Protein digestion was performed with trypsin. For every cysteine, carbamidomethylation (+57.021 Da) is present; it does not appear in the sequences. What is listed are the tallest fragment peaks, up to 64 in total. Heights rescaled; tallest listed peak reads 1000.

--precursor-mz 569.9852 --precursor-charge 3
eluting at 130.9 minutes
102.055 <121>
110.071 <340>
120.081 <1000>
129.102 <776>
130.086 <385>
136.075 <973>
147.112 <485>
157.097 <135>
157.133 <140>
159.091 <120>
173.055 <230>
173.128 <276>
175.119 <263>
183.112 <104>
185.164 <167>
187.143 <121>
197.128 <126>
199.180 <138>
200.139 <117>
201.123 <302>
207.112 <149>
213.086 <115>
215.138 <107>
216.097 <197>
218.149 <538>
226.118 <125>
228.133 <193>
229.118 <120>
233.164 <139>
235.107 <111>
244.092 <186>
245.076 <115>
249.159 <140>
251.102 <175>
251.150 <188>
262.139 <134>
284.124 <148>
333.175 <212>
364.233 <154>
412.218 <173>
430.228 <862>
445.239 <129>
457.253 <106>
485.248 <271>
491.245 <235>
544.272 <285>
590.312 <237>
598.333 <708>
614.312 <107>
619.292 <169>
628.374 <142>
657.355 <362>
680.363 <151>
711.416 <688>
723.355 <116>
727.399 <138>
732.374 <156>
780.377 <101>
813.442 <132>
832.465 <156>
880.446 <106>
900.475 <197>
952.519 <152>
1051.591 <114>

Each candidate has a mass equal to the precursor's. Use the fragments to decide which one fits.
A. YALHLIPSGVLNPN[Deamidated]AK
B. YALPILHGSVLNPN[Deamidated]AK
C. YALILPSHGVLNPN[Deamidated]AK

Which one? A, YALHLIPSGVLNPN[Deamidated]AK.

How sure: very strong, 99%
What each peak is: 110.07 H immonium | 129.10 y1-H2O | 130.09 y1-NH3 | 136.08 Y immonium | 147.11 y1 | 157.10 int(GV) | 200.14 y2-H2O | 201.12 y2-NH3 | 207.11 a2 | 213.09 int(PN[Deamidated]) | 218.15 y2 | 228.13 int(LN) | 235.11 b2 | 251.15 int(LH) | 284.12 int(PN[Deamidated]A) | 333.18 y3 | 364.23 int(LHL) | 412.22 y4-H2O | 430.23 y4 | 457.25 a4 | 485.25 b4 | 544.27 y5 | 598.33 b5 | 657.36 y6 | 711.42 b6 | 813.44 y8 | 900.48 y9 | 952.52 b9 | 1051.59 b10